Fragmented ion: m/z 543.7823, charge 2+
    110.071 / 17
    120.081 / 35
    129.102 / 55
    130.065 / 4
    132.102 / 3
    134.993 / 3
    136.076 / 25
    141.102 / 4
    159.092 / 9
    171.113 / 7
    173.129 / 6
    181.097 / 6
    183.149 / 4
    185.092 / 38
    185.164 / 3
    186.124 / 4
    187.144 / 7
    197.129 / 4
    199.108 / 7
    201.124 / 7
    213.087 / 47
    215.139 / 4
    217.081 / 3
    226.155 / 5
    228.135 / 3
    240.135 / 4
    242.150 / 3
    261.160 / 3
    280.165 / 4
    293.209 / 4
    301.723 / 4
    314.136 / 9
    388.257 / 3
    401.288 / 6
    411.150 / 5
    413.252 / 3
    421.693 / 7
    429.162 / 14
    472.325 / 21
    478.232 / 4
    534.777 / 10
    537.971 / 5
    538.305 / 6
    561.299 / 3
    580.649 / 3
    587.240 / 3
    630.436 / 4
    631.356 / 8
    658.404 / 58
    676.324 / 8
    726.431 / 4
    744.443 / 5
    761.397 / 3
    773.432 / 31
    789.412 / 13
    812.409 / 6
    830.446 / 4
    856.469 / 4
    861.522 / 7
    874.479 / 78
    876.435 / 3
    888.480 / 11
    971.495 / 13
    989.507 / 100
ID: PDTDWARLL
Confidence: firm, 99%
Modified residues: none | Molecular formula: C49H75N13O15 | Monoisotopic mass: 1085.5506 Da | Mass error: -0.5 ppm | Intensity explained: 58% | Cleavages seen: 8 of 8 | Protein: ATP-citrate synthase (ACLY, P53396) | Organism: Homo sapiens | Precursor neutral mass: 1085.550 Da
Interpreted peaks: 132.102: y1; 159.092: W immonium; 185.092: a2; 213.087: b2; 217.081: int. DT; 314.136: b3; 401.288: y3; 411.150: b4-H2O; 421.693: b7²⁺; 429.162: b4; 472.325: y4; 478.232: b8²⁺; 534.777: parent-H2O²⁺; 658.404: y5; 773.432: y6; 856.469: y7-H2O; 874.479: y7; 971.495: y8-H2O; 989.507: y8

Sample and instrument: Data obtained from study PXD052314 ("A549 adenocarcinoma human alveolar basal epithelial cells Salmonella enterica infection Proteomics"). Species listed for the study: Escherichia coli and Homo sapiens. Conditions of this sample: strain: A549; material: cells. Prep note: protease digestion skipped. Measured on Orbitrap Exploris 480 (HCD).